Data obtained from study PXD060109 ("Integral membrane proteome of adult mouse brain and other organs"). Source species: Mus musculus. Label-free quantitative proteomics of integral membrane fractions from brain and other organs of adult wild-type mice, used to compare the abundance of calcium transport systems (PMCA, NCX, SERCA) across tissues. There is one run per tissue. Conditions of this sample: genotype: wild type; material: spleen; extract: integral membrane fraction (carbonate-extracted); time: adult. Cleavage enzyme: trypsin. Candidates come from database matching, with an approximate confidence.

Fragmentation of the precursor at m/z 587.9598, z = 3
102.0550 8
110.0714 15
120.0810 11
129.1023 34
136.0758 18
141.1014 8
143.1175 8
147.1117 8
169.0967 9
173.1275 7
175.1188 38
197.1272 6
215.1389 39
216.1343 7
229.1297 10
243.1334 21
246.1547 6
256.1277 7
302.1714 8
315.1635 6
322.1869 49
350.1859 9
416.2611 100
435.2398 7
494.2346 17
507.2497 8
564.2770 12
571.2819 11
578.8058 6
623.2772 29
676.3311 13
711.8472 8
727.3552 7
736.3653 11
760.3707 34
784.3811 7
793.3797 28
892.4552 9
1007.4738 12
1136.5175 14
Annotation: y1 (175.1188), y2 (322.1869), y4 (494.2346), y5 (623.2772), y6 (736.3653), y7 (793.3797), y8 (892.4552), y9 (1007.4738), y10 (1136.5175), y12²⁺ (676.3311), y13²⁺ (711.8472), y14²⁺ (760.3707), y14³⁺ (507.2497), b2 (243.1334), a2 (215.1389), int PA-CO (141.1014), int PA (169.0967), int SK (216.1343), int PAS (256.1277), imm E (102.0550), imm F (120.0810)
Likeliest peptide: LEPASKEDVGLEGDFR - 99%
Theoretical neutral mass: 1760.8581 Da; Bonds covered: 12 of 15; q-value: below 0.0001; Precursor neutral mass: 1760.858 Da